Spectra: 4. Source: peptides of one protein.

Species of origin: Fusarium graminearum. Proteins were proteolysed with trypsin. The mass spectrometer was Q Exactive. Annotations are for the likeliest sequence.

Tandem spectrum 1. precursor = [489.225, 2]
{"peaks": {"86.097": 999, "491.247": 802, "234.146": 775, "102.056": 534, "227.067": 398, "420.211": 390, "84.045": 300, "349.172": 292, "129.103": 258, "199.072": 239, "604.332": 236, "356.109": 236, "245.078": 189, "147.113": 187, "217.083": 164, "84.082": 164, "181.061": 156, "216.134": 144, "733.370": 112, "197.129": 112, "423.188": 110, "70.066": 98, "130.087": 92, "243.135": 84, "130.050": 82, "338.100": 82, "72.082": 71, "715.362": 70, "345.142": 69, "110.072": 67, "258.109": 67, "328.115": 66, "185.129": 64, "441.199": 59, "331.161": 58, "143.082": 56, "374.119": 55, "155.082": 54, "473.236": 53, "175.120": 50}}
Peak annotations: 147.113 (y1 +K); 234.146 (y2 +S); 349.172 (y3 +D); 420.211 (y4 +A); 491.247 (y5 +A); 604.332 (y6 +L); 733.370 (y7 +E); 245.078 (b2 +ED); 374.119 (b3 +E); 129.103 (y1-H2O); 130.087 (y1-NH3); 216.134 (y2-H2O); 331.161 (y3-H2O); 473.236 (y5-H2O); 715.362 (y7-H2O); 227.067 (b2-H2O); 356.109 (b3-H2O); 102.056 (a1); 217.083 (a2); 143.082 (internal AA); 185.129 (internal LA); 243.135 (internal EL); 258.109 (internal AAD); 345.142 (internal AADS); 84.045 (imm(E-H2O)); 84.082 (imm(K-NH3)); 86.097 (imm(L/I))
Best hit: EDELAADSK
Assignment confidence: 99%

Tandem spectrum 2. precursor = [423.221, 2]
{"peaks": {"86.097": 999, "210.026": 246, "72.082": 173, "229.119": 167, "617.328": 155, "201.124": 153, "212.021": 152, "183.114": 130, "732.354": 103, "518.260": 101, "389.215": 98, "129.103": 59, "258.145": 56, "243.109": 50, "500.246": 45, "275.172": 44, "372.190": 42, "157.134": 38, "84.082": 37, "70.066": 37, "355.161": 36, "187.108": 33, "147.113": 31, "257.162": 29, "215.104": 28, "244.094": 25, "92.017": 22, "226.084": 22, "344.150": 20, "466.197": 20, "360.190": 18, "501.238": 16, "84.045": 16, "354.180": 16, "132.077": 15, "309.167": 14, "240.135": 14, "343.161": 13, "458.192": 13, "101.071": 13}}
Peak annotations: 147.113 (y1 +K); 275.172 (y2 +Q); 389.215 (y3 +N); 518.260 (y4 +E); 617.328 (y5 +V); 309.167 (y5^2+); 732.354 (y6 +D); 229.119 (b2 +LD); 129.103 (y1-H2O); 257.162 (y2-H2O); 258.145 (y2-NH3); 372.190 (y3-NH3); 500.246 (y4-H2O); 201.124 (a2); 187.108 (internal DV-CO); 215.104 (internal DV); 226.084 (internal EN-H2O); 243.109 (internal NQ); 244.094 (internal EN); 343.161 (internal VEN); 458.192 (internal DVEN); 72.082 (imm(V)); 84.045 (imm(E-H2O)); 84.082 (imm(K-NH3)); 86.097 (imm(L/I)); 101.071 (imm(Q))
Best hit: LDVENQK
Assignment confidence: 99%

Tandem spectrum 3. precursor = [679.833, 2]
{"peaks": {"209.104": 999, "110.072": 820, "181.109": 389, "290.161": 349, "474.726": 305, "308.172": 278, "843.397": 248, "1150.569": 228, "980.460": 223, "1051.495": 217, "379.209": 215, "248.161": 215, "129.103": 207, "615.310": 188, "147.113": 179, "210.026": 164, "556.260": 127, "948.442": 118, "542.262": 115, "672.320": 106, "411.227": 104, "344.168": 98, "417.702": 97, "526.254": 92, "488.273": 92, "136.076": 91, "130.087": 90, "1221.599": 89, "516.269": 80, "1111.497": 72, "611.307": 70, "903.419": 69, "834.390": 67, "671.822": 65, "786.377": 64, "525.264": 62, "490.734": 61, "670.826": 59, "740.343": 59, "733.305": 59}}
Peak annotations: 147.113 (y1 +K); 248.161 (y2 +T); 411.227 (y3 +Y); 525.264 (y4 +N); 786.377 (y6 +NF); 843.397 (y7 +G); 980.460 (y8 +H); 490.734 (y8^2+); 1051.495 (y9 +A); 526.254 (y9^2+); 1150.569 (y10 +V); 1221.599 (y11 +A); 611.307 (y11^2+); 209.104 (b2 +HA); 308.172 (b3 +V); 379.209 (b4 +A); 516.269 (b5 +H); 344.168 (b7^2+ +GN); 834.390 (b8 +F); 417.702 (b8^2+); 948.442 (b9 +N); 474.726 (b9^2+); 1111.497 (b10 +Y); 556.260 (b10^2+); 129.103 (y1-H2O); 130.087 (y1-NH3); 290.161 (b3-H2O); 181.109 (a2); 488.273 (a5); 670.826 (parent-H2O^2+); 110.072 (imm(H)); 136.076 (imm(Y))
Best hit: HAVAHGNFNYTK
Assignment confidence: 99%

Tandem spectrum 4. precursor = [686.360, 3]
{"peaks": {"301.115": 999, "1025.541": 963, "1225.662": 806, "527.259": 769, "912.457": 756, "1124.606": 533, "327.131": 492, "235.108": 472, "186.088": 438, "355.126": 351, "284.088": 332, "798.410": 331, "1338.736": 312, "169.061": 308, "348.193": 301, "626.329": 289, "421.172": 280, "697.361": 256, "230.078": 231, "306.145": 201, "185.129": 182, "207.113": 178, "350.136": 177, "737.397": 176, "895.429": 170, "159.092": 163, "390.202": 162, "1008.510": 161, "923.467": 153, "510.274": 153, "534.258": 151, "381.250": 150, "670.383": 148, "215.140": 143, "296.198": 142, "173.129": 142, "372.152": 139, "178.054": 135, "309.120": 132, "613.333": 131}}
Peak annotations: 390.202 (y3 +QDK); 527.259 (y4 +H); 626.329 (y5 +V); 697.361 (y6 +A); 798.410 (y7 +T); 912.457 (y8 +N); 1025.541 (y9 +L); 1124.606 (y10 +V); 1225.662 (y11 +T); 613.333 (y11^2+); 1338.736 (y12 +L); 186.088 (b2 +AN); 301.115 (b3 +D); 372.152 (b4 +A); 895.429 (y8-NH3); 1008.510 (y9-NH3); 169.061 (b2-NH3); 284.088 (b3-NH3); 355.126 (b4-NH3); 185.129 (internal AL); 207.113 (internal AY-CO); 215.140 (internal LT); 230.078 (internal ND); 235.108 (internal AY); 306.145 (internal AYA); 348.193 (internal YAL); 350.136 (internal DAY); 421.172 (internal DAYA)
Best hit: ANDAYALLTVLNTAVHQDK
Assignment confidence: 99%

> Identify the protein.
Protein BCP1 (BCP1, Q4HZK7, Gibberella zeae).

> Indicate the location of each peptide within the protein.
ANDAYALLTVLNTAVHQDK (92-110), LDVENQK (199-205), HAVAHGNFNYTK (228-239), EDELAADSK (240-248).

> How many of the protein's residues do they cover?
47 of the 285 residues, or 16%.